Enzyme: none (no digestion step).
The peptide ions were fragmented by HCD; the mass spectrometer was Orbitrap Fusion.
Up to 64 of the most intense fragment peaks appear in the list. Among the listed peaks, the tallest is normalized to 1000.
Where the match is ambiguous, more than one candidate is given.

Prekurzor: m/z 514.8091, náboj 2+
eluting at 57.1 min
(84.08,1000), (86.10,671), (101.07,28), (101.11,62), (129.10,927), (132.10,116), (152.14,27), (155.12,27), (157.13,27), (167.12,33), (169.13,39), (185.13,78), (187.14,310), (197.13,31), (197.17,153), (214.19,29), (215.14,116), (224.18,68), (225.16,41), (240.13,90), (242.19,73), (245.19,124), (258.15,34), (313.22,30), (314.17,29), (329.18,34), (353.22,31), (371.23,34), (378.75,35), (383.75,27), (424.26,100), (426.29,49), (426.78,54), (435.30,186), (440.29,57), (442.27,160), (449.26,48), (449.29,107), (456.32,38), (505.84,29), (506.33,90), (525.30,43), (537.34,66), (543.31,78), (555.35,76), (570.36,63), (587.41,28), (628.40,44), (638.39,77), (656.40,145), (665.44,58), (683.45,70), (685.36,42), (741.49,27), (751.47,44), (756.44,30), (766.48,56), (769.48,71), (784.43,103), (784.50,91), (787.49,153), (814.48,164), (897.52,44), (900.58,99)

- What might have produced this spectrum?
  TLANREVLL
Estimated confidence: fairly high

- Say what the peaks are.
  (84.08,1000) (?), (86.10,671) (imm. L/I), (101.07,28) (?), (101.11,62) (?), (129.10,927) (?), (132.10,116) (y1), (152.14,27) (?), (155.12,27) (?), (157.13,27) (?), (167.12,33) (?), (169.13,39) (?), (185.13,78) (?), (187.14,310) (a2), (197.13,31) (b2-H2O), (197.17,153) (?), (214.19,29) (?), (215.14,116) (b2), (224.18,68) (?), (225.16,41) (?), (240.13,90) (?), (242.19,73) (?), (245.19,124) (y2), (258.15,34) (?), (313.22,30) (?), (314.17,29) (?), (329.18,34) (?), (353.22,31) (?), (371.23,34) (?), (378.75,35) (?), (383.75,27) (?), (424.26,100) (?), (426.29,49) (?), (426.78,54) (?), (435.30,186) (?), (440.29,57) (?), (442.27,160) (?), (449.26,48) (b8++), (449.29,107) (?), (456.32,38) (?), (505.84,29) (?), (506.33,90) (?), (525.30,43) (?), (537.34,66) (?), (543.31,78) (?), (555.35,76) (?), (570.36,63) (?), (587.41,28) (?), (628.40,44) (?), (638.39,77) (?), (656.40,145) (?), (665.44,58) (?), (683.45,70) (?), (685.36,42) (b6), (741.49,27) (?), (751.47,44) (?), (756.44,30) (a7), (766.48,56) (?), (769.48,71) (?), (784.43,103) (b7), (784.50,91) (?), (787.49,153) (?), (814.48,164) (y7), (897.52,44) (b8), (900.58,99) (?)
Another precursor seems to contribute: KLAEKLTIL [z=2] - b2 242.19, b3 313.22, b4 442.27, b5 570.36, y5 587.41, b6 683.45, b7 784.50, y7 787.49, y8 900.58